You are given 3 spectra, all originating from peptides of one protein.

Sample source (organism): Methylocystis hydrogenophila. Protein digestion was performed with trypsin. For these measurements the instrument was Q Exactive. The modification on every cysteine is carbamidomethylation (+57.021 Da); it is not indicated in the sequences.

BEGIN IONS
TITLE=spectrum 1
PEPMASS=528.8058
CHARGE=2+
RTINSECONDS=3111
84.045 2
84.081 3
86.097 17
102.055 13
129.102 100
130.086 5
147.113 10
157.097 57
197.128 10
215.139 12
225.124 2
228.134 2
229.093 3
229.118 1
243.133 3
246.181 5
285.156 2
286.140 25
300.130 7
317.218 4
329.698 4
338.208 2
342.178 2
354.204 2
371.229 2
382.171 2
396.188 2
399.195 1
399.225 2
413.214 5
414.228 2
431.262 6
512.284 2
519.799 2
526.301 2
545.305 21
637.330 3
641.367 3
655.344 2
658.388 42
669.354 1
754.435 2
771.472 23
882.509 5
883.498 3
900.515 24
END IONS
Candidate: GVEILNNAVK
ID confidence: very strong, 99%
Fragment assignments: 84.05: imm. E-H2O; 84.08: imm. K-NH3; 86.10: imm. L/I; 102.06: imm. E; 129.10: a2; 130.09: y1-NH3; 147.11: y1; 157.10: b2; 215.14: int(EI-CO); 225.12: int(EI-H2O); 228.13: int(LN); 229.09: int(NN); 229.12: int(VE); 243.13: int(EI); 246.18: y2; 285.16: int(NAV); 286.14: b3; 300.13: int(NNA); 317.22: y3; 329.70: y6++; 342.18: int(LNN); 371.23: a4; 399.23: b4; 413.21: int(LNNA); 431.26: y4; 519.80: precursor-H2O++; 545.31: y5; 641.37: y6-NH3; 658.39: y6; 771.47: y7; 882.51: y8-H2O; 900.52: y8

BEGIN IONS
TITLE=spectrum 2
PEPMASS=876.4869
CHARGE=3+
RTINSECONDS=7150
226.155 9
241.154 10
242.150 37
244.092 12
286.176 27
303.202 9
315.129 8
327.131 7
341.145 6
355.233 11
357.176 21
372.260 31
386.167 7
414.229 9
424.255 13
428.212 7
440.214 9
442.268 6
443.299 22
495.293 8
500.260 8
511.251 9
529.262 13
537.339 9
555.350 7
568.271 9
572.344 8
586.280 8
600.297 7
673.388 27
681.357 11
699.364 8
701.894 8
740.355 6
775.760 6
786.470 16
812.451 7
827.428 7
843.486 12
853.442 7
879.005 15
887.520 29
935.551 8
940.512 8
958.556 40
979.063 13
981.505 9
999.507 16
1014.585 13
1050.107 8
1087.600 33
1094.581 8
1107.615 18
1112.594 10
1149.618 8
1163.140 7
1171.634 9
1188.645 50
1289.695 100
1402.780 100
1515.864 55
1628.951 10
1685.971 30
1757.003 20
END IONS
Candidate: TALQDAASIAGLIITTEATITEAPKK
ID confidence: very strong, 99%
Fragment assignments: 226.16: int(PK); 242.15: int(LQ); 244.09: int(QD); 286.18: b3; 315.13: int(QDA); 355.23: y3-NH3; 357.18: int(LQD); 372.26: y3; 386.17: int(QDAA); 428.21: int(ALQD); 443.30: y4; 511.25: b5-H2O; 529.26: b5; 572.34: y5; 600.30: b6; 673.39: y6; 701.89: y13++; 740.36: b8-H2O; 786.47: y7; 843.49: y16++; 853.44: b9-H2O; 879.01: y17++; 887.52: y8; 935.55: y18++; 958.56: y9; 979.06: y19++; 981.51: b11-H2O; 999.51: b11; 1014.59: y20++; 1050.11: y21++; 1087.60: y10; 1094.58: b12-H2O; 1107.62: y22++; 1112.59: b12; 1163.14: y23-NH3++; 1171.63: y23++; 1188.65: y11; 1289.70: y12; 1402.78: y13; 1515.86: y14; 1628.95: y15; 1685.97: y16; 1757.00: y17

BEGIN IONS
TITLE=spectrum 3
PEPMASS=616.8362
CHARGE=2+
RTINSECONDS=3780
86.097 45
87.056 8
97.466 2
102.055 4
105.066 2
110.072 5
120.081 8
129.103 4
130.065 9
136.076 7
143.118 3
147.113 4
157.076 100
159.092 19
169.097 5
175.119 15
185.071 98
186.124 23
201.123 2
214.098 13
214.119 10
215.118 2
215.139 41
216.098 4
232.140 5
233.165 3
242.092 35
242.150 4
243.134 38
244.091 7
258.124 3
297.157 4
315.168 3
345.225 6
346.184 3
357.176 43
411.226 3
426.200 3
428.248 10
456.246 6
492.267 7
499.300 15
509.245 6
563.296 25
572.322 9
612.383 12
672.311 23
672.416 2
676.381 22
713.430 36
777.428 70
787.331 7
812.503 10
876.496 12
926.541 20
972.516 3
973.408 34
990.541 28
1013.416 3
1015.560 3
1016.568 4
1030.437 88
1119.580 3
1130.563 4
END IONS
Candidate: LENVTLAM[Oxidation]LGR
ID confidence: very strong, 99%
Fragment assignments: 86.10: imm. L/I; 87.06: imm. N; 102.06: imm. E; 175.12: y1; 215.14: a2; 232.14: y2; 243.13: b2; 297.16: int(NVT-H2O); 315.17: int(NVT); 345.23: y3; 357.18: b3; 428.25: a4; 456.25: b4; 499.30: y5-CH4SO; 563.30: y5; 612.38: y6-CH4SO; 676.38: y6; 713.43: y7-CH4SO; 777.43: y7; 812.50: y8-CH4SO; 876.50: y8; 926.54: y9-CH4SO; 990.54: y9; 1119.58: y10

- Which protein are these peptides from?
  Chaperonin GroEL (groL, A0ABX6EJM1, Methylocystis rosea).

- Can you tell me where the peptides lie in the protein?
  GVEILNNAVK (19-28), LENVTLAMLGR (309-319), TALQDAASIAGLIITTEATITEAPKK (503-528).

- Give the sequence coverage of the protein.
  Of the 545 residues in the protein, the peptides cover 47, or 9%.